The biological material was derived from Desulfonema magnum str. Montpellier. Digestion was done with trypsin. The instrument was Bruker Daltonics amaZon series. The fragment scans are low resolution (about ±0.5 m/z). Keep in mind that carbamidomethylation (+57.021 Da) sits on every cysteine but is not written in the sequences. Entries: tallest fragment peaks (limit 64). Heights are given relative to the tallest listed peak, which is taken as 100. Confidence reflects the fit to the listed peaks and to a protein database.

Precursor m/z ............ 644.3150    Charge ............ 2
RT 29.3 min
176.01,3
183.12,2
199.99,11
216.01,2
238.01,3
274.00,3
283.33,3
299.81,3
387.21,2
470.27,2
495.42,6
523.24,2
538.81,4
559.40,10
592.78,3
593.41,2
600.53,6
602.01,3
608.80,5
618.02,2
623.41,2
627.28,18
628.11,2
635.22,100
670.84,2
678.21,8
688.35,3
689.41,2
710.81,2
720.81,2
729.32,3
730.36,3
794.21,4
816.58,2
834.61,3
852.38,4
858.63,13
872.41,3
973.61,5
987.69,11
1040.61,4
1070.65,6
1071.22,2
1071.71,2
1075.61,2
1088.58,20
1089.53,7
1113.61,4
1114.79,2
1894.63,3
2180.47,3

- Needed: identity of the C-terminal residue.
  Arginine, R.

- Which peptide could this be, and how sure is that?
  AKTEEEYYVR (very high)

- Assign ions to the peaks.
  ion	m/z
precursor-18^2	635.22
y8	1088.58
y6	858.63
y7	987.69
b2	199.99
b5	559.40
y8 13C	1089.53
y8-18	1070.65
y4	600.53
y9^2	608.80
b9	1113.61
b6	688.35
b7-17	834.61
b3-18	283.33
y5	729.32
b9 13C	1114.79
b2-17	183.12

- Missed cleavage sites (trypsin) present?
  Missed sites: 1, after K2.